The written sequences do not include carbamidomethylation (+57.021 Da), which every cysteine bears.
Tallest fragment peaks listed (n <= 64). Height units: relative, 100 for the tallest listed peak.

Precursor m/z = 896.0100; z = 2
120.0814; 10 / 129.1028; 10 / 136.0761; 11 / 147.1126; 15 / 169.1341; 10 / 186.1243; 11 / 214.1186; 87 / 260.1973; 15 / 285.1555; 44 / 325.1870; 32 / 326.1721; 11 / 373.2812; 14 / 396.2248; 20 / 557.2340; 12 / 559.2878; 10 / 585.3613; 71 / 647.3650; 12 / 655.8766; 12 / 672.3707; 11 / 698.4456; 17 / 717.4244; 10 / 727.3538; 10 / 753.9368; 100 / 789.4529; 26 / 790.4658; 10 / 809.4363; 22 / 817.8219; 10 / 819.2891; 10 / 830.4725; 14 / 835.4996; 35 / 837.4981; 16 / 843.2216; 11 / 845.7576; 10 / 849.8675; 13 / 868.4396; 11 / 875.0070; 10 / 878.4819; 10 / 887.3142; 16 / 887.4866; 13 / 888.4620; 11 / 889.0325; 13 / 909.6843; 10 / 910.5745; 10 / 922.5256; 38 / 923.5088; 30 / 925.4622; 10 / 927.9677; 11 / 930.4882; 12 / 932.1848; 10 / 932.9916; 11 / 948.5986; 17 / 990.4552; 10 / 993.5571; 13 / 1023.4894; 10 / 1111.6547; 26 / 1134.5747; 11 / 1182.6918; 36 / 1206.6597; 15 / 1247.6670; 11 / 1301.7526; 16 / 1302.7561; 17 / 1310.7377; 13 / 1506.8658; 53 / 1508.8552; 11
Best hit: (carb)-GLAPVQAYLHIPDIIK
Certainty: almost certain, 99%
Could also be: nothing close
Modified residues: carbamylation on the N-terminus
Monoisotopic mass: 1790.0091 Da
Mass error: -2.0 ppm
Share of listed intensity explained: 59%
Bond coverage: 12 of 15
Protein match: Pyruvate carboxylase, mitochondrial (PC, P11498)
Protein positions: 89-104
Organism: Homo sapiens
Measured neutral mass: 1790.005 Da
Residues the ladder does not order: G1-L2, P4-V5, P12-D13
Assigned peaks:
120.0814; 10 unknown / 129.1028; 10 y1-H2O / 136.0761; 11 imm Y / 147.1126; 15 y1 / 169.1341; 10 unknown / 186.1243; 11 a2 / 214.1186; 87 b2 / 260.1973; 15 y2 / 285.1555; 44 b3 / 325.1870; 32 int PVQ / 326.1721; 11 int IPD / 373.2812; 14 y3 / 396.2248; 20 int APVQ / 557.2340; 12 unknown / 559.2878; 10 int PVQAY / 585.3613; 71 y5 / 647.3650; 12 y11-NH3^2 / 655.8766; 12 y11^2 / 672.3707; 11 int PVQAYL / 698.4456; 17 y6 / 717.4244; 10 unknown / 727.3538; 10 unknown / 753.9368; 100 y13^2 / 789.4529; 26 y14^2 / 790.4658; 10 unknown / 809.4363; 22 unknown / 817.8219; 10 unknown / 819.2891; 10 unknown / 830.4725; 14 unknown / 835.4996; 35 y7 / 837.4981; 16 unknown / 843.2216; 11 unknown / 845.7576; 10 unknown / 849.8675; 13 unknown / 868.4396; 11 unknown / 875.0070; 10 unknown / 878.4819; 10 unknown / 887.3142; 16 unknown / 887.4866; 13 unknown / 888.4620; 11 unknown / 889.0325; 13 unknown / 909.6843; 10 unknown / 910.5745; 10 unknown / 922.5256; 38 unknown / 923.5088; 30 unknown / 925.4622; 10 unknown / 927.9677; 11 unknown / 930.4882; 12 unknown / 932.1848; 10 unknown / 932.9916; 11 unknown / 948.5986; 17 y8 / 990.4552; 10 unknown / 993.5571; 13 unknown / 1023.4894; 10 unknown / 1111.6547; 26 y9 / 1134.5747; 11 unknown / 1182.6918; 36 y10 / 1206.6597; 15 b11 / 1247.6670; 11 unknown / 1301.7526; 16 unknown / 1302.7561; 17 unknown / 1310.7377; 13 y11 / 1506.8658; 53 y13 / 1508.8552; 11 unknown

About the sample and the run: The sample was obtained from Homo sapiens. Digestion enzyme: trypsin. For these spectra the fragmentation method was HCD.